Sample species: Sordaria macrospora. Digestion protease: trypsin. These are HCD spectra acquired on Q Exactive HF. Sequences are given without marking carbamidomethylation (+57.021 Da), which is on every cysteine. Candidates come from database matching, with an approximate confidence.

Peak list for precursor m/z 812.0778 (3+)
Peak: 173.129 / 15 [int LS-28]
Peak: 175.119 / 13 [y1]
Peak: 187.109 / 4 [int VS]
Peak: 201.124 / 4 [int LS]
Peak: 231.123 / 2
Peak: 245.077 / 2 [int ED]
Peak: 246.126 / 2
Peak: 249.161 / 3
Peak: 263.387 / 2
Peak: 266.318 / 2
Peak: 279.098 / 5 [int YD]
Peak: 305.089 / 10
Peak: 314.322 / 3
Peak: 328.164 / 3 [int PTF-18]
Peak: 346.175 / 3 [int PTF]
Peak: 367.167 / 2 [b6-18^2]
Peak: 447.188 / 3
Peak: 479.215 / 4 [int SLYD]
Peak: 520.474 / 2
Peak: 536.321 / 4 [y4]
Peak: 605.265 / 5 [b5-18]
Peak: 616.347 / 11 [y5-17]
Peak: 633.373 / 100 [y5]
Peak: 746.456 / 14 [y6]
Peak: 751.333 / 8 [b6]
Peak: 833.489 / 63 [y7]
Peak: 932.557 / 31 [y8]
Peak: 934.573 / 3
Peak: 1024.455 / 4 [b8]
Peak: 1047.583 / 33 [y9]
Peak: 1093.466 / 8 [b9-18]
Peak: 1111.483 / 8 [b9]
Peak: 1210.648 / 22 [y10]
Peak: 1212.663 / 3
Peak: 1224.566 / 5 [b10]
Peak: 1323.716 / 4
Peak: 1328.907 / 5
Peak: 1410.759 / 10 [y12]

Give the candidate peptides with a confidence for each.
1. [+42.0106]-AEDKHQCLSLYDVSIPTFLR: 95%

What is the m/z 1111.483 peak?
m/z 1111.483 is assigned as b9, that is, the first 9 residues (AEDKHQCLS), charge 1+.